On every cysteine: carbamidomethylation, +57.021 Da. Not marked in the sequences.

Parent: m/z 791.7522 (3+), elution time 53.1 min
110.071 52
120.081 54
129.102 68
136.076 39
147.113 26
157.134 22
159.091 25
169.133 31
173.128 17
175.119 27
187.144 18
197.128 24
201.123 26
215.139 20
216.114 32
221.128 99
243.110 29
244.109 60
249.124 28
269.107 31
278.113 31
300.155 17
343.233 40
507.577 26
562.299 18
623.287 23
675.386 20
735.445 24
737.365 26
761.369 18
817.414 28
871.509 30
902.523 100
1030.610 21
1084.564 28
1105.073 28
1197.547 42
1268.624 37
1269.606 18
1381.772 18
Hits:
  GWVNQNHPVLLEDPVLCAIAK (90%)
Elemental formula: C107H169N29O30S; Matched intensity: 29%; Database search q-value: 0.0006; Neutral mass: 2372.235 Da
Fragment annotation:
m/z 110.071: imm H
m/z 129.102: y(1)-H2O
m/z 147.113: y(1)
m/z 159.091: imm W
m/z 201.123: y(2)-NH3
m/z 216.114: a(2)
m/z 244.109: b(2)
m/z 562.299: y(5)
m/z 675.386: y(6)
m/z 871.509: y(8)
m/z 1105.073: b(20)-H2O++

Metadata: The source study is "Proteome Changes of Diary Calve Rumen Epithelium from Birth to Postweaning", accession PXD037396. The sample under study is from Bos taurus. The sample: strain: Holstein; material: rumen epithelium. For digestion, trypsin was used. For these measurements the instrument was Q Exactive HF and fragmentation was done by HCD.